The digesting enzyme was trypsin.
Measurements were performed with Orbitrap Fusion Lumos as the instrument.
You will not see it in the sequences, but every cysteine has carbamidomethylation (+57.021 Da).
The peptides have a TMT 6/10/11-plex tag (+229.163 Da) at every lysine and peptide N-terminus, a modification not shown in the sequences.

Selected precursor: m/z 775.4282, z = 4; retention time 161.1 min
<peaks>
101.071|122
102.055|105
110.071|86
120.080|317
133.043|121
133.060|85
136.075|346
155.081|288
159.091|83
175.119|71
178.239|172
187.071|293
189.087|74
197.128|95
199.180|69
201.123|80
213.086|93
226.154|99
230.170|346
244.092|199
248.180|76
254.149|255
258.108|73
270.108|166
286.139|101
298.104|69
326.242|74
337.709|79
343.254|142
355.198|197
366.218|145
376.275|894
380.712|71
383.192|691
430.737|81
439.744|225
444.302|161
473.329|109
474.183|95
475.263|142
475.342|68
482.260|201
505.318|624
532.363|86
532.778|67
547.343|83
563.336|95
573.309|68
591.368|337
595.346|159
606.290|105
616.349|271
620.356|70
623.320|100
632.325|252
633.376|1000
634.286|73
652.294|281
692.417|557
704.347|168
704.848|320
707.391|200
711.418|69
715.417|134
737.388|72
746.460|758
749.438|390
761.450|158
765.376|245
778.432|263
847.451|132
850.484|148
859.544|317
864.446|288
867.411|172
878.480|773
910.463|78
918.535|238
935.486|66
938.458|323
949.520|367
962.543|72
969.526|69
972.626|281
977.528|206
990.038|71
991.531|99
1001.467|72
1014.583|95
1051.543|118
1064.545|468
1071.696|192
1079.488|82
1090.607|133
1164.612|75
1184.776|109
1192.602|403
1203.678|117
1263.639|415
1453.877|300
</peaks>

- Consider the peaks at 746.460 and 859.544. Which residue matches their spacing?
  The residue mass of leucine or isoleucine (L/I) is 113.084, which matches the gap of 113.084.

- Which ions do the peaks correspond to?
  376.275 (y1), 505.318 (y2), 633.376 (y3), 746.460 (y4), 859.544 (y5), 972.626 (y6), 1071.696 (y7), 1184.776 (y8), 1453.877 (y11), 918.535 (y15++), 343.254 (b1), 444.302 (b2), 591.368 (b3), 692.417 (b4), 749.438 (b5), 878.480 (b6), 949.520 (b7), 1064.545 (b8), 1192.602 (b9), 1263.639 (b10), 616.349 (y3-NH3), 850.484 (a6), 1164.612 (a9), 155.081 (internal PG), 187.071 (internal GE), 244.092 (internal DQ), 254.149 (internal PGV), 258.108 (internal QE), 270.108 (internal PGD), 286.139 (internal GVE), 326.242 (internal IVL), 383.192 (internal PGVE), 482.260 (internal PGDIV), 595.346 (internal PGDIVL), 101.071 (Imm-Q), 102.055 (Imm-E), 120.080 (Imm-F), 230.170 (whole tag)

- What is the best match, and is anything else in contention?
  ITFTGEADQAPGVEPGDIVLLLQEK (confidence 0.99)

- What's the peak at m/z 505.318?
  That's y2 at m/z 505.318, in other words the last 2 residues (EK), charge 1+.

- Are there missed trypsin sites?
  No missed cleavages.

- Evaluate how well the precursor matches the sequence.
  The deviation from the calculated m/z of 775.4311 is -3.7 ppm.